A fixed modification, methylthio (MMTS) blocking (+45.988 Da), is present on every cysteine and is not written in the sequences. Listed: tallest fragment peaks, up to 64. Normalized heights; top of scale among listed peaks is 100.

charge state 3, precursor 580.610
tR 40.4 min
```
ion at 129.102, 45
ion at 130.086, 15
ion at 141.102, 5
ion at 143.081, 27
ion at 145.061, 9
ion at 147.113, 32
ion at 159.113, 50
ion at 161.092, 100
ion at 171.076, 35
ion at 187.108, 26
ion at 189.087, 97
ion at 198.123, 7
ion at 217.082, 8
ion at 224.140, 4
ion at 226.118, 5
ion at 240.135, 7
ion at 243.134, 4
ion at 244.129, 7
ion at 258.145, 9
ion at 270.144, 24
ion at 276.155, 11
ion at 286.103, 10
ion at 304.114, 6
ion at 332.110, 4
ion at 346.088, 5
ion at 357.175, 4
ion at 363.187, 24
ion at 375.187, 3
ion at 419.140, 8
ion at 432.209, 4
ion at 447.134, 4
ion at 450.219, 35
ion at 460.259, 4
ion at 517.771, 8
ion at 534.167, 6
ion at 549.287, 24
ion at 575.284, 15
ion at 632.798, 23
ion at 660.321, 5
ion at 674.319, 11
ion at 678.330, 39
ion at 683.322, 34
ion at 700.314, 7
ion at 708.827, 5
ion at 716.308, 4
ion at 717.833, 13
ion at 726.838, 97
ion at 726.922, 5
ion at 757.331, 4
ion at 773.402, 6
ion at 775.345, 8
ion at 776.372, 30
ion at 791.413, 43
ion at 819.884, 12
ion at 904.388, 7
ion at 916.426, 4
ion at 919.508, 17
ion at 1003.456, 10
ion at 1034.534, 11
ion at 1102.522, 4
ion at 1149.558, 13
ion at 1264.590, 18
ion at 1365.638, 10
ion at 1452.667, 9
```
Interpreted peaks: 147.11 -> y1+; 276.16 -> y2+; 363.19 -> y3+; 450.22 -> y4+; 549.29 -> y5+; 678.33 -> y6+; 791.41 -> y7+; 919.51 -> y8+; 460.26 -> y8++; 1034.53 -> y9+; 517.77 -> y9++; 1149.56 -> y10+; 575.28 -> y10++; 1264.59 -> y11+; 632.80 -> y11++; 1365.64 -> y12+; 683.32 -> y12++; 1452.67 -> y13+; 726.84 -> y13++; 776.37 -> y14++; 819.88 -> y15++; 189.09 -> b2+; 375.19 -> b4+; 129.10 -> y1-H2O+; 130.09 -> y1-NH3+; 258.15 -> y2-H2O+; 432.21 -> y4-H2O+; 660.32 -> y6-H2O+; 773.40 -> y7-H2O+; 674.32 -> y12-H2O++; 717.83 -> y13-H2O++; 171.08 -> b2-H2O+; 270.14 -> b3-H2O+; 357.18 -> b4-H2O+; 161.09 -> a2+; 159.11 -> internal SV-CO; 187.11 -> internal SV; 217.08 -> internal TD; 243.13 -> internal LE; 244.13 -> internal DK; 286.10 -> internal STD-H2O; 304.11 -> internal STD; 332.11 -> internal TDD; 346.09 -> internal DDD; 419.14 -> internal STDD; 447.13 -> internal TDDD
First choice: TSVSTDDDKLEVSSEK
Reliability: firm
Mods: none; Elemental formula: C70H118N18O33; Cleavages seen: 15 of 15; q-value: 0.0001; Observed mass: 1738.808 Da

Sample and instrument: The sample under study is from Marchantia polymorpha. Proteolysis: trypsin. Setup: Orbitrap Exploris 480, HCD.